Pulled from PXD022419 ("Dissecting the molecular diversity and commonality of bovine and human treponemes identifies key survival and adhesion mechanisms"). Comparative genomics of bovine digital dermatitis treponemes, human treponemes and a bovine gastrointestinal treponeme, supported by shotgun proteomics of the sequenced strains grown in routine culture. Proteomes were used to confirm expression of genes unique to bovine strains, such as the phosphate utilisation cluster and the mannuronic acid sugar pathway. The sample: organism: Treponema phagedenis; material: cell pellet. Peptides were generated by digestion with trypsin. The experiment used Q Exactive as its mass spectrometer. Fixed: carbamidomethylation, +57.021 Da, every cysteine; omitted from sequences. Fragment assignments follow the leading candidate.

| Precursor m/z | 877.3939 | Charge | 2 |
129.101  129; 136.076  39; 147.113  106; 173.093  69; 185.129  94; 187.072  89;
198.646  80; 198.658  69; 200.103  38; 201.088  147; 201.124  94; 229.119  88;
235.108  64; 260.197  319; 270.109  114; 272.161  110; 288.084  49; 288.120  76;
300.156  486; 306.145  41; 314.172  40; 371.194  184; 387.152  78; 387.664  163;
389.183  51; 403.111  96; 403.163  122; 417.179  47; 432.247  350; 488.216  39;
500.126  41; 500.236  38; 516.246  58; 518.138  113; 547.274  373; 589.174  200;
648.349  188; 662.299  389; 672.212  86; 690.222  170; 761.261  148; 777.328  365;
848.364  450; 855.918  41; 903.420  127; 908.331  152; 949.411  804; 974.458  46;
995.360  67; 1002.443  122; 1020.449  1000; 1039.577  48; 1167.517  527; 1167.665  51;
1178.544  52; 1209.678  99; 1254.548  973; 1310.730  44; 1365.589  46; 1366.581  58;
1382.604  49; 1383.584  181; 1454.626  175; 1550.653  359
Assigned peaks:
147.113 → y1
260.197 → y2
432.247 → y4
547.274 → y5
662.299 → y6
777.328 → y7
848.364 → y8
949.411 → y9
1020.449 → y10
1167.517 → y11
1254.548 → y12
1383.584 → y13
1454.626 → y14
187.072 → b2
300.156 → b3
371.194 → b4
500.236 → b5
129.101 → y1-H2O
1002.443 → y10-H2O
1365.589 → y13-H2O
272.161 → a3
173.093 → int(AT)
185.129 → int(IA)
201.088 → int(AQ(+0.98))
201.124 → int(DI-CO)
229.119 → int(DI)
235.108 → int(SF)
270.109 → int(AQ(+0.98)S-H2O)
288.084 → int(DDG)
288.120 → int(AQ(+0.98)S)
306.145 → int(SFA)
314.172 → int(IAQ(+0.98))
403.111 → int(DDDG)
1366.581 → y13-H2O M+1
Likeliest peptide: ADIAQ(+0.98)SFATADDDGDIK [almost certain, 99%]
Mods: deamidation on Q5
Chemical formula: C73H112N18O32
Matched intensity: 74%
Residues the ladder does not order: A1-D2, G14-D15